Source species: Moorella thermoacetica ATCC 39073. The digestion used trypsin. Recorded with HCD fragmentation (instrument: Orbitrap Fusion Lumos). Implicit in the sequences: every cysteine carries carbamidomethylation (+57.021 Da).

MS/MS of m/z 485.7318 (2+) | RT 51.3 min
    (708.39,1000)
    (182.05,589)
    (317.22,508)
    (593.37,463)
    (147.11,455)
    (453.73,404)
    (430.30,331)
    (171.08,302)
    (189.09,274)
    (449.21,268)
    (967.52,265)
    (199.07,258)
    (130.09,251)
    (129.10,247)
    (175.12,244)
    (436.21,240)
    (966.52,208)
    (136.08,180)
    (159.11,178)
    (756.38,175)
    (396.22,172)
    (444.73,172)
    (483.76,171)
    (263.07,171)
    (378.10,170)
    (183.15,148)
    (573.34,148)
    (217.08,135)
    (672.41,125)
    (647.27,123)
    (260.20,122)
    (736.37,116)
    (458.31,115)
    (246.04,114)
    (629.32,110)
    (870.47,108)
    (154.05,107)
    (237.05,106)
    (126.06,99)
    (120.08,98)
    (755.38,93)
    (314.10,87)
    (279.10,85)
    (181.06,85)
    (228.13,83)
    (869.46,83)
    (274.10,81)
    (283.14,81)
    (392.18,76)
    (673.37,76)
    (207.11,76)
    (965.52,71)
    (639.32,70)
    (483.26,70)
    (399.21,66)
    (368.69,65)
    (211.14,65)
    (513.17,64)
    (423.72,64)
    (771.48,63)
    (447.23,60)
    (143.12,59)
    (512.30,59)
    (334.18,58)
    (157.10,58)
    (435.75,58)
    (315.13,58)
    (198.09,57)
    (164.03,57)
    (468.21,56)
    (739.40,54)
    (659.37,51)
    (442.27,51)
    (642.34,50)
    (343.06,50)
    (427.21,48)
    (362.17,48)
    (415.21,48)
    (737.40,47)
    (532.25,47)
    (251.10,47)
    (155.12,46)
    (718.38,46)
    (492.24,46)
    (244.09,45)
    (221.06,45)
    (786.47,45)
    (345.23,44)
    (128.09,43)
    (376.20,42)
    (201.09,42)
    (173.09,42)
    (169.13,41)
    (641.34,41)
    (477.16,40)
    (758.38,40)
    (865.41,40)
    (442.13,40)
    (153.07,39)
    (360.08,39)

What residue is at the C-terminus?
K = lysine.

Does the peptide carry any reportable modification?
Yep: oxidation on M2.

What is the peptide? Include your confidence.
DM(ox)DYLGIK
Confidence in the match: very strong

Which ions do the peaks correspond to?
147.11: y(1) +K | 260.20: y(2) +I | 317.22: y(3) +G | 430.30: y(4) +L | 593.37: y(5) +Y | 708.39: y(6) +D | 263.07: b(2) +DM(ox) | 378.10: b(3) +D | 129.10: y(1)-H2O | 130.09: y(1)-NH3 | 199.07: b(2)-CH4SO | 314.10: b(3)-CH4SO | 360.08: b(3)-H2O | 477.16: b(4)-CH4SO | 647.27: b(6)-CH4SO | 453.73: prec-CH4SO++ | 334.18: internal YLG | 392.18: internal DYL | 449.21: internal DYLG | 136.08: imm(Y)
Apparently also in the isolation window: SEGVIPLNELSHR, 3+, precursor 484.26. Ions: 175.12: y(1) | 217.08: b(2) | 274.10: b(3) | 399.21: y(3) | 512.30: y(4) | 641.34: y(5) | 755.38: y(6) | 965.52: y(8)